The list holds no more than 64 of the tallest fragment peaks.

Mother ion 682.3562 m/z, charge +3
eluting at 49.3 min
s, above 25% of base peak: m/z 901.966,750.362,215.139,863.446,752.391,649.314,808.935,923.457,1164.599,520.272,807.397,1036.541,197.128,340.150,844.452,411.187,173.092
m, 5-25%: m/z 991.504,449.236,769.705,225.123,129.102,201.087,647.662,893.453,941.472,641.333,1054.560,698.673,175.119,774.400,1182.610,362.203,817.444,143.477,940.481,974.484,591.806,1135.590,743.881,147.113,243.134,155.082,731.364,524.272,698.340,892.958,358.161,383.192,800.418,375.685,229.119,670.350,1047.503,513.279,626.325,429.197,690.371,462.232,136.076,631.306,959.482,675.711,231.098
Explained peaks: 147.113 y1 +K; 362.203 y3 +SQ; 449.236 y4 +S; 225.123 y4^2; 520.272 y5 +A; 649.314 y6 +E; 750.362 y7 +T; 375.685 y7^2; 863.446 y8 +L; 991.504 y9 +Q; 752.391 y13^2; 808.935 y14^2 +L; 844.452 y15^2 +A; 901.966 y16^2 +D; 243.134 b2 +EL; 358.161 b3 +D; 429.197 b4 +A; 941.472 b8; 1054.560 b9 +L; 1182.610 b10 +Q; 591.806 b10^2; 129.102 y1-H2O; 173.092 y3-NH3^2; 631.306 y6-H2O; 974.484 y9-NH3; 743.881 y13-NH3^2; 800.418 y14-NH3^2; 892.958 y16-H2O^2; 893.453 y16-NH3^2; 340.150 b3-H2O; 411.187 b4-H2O; 524.272 b5-H2O; 923.457 b8-H2O; 462.232 b8-H2O^2; 1036.541 b9-H2O; 1164.599 b10-H2O; 215.139 a2; 201.087 int EA; 229.119 int LD; 231.098 int TE; 513.279 int LNRE
Candidate: ELDALNRELQLTEASSQK
Match confidence: firm
PTMs: none; Calculated monoisotopic mass: 2044.0437 Da; Precursor error: +1.5 ppm; Share of listed intensity explained: 78%; From protein: Mitotic chromosome and X-chromosome-associated protein mix-1 (mix-1, Q09591); Organism: Caenorhabditis elegans; Order taken from the database: E1-L2, N6-E8, S16-Q17

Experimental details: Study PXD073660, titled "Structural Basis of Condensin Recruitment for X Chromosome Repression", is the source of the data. Source organism: Caenorhabditis elegans. Sample details: treatment: BS3 cross-linking; dose: 0.5 mM BS3; extract: in-gel trypsin digest of cross-linked bands. Enzymatic digestion was performed using trypsin. Which instrument? Orbitrap Ascend.